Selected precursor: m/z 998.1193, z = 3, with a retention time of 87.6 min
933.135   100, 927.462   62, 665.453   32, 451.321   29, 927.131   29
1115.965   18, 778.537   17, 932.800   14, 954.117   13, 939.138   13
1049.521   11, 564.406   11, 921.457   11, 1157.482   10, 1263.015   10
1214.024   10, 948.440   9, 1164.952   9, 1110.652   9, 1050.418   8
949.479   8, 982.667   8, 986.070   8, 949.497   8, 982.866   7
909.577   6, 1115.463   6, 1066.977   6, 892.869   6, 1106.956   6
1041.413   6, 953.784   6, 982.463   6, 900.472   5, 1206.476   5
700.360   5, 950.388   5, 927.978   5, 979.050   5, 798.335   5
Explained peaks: 451.321 -> y1 +K[TMTpro] | 564.406 -> y2 +I | 665.453 -> y3 +T | 778.537 -> y4 +I | 909.577 -> y5 +M | 1110.652 -> y7 +NS | 798.335 -> b4-H3PO4 | 1041.413 -> b6-H3PO4 | 892.869 -> b12-H3PO4 2+ | 1115.463 -> b16-H3PO4 2+ | 1263.015 -> b18-NH3 2+
Interpretation: [TMTpro]-S[Phospho]NET[Phospho]NENHTNNYNSMITIK[TMTpro]
Match confidence: more likely than not, 75%
Next best: [TMTpro]-S[Phospho]NETNENHT[Phospho]NNYNSMITIK[TMTpro] [less likely, 5%]
Positional isomers that this scan does not fully resolve.

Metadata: Biological source: Plasmodium falciparum 3D7. The sample: strain: 3D7; material: schizonts; treatment: compound 2 for 2 h then washout for 15 min; extract: phosphopeptides (SMOAC TiO2 and Fe-NTA), high pH reversed-phase fraction; tmt mix: PKG-GFP control, pkg T695A and pkg T695E lines (rapamycin treated), 3 biological x 2 technical replicates; fraction: 4. The peptides come from proteins digested with trypsin. Instrument: Orbitrap Eclipse, CID.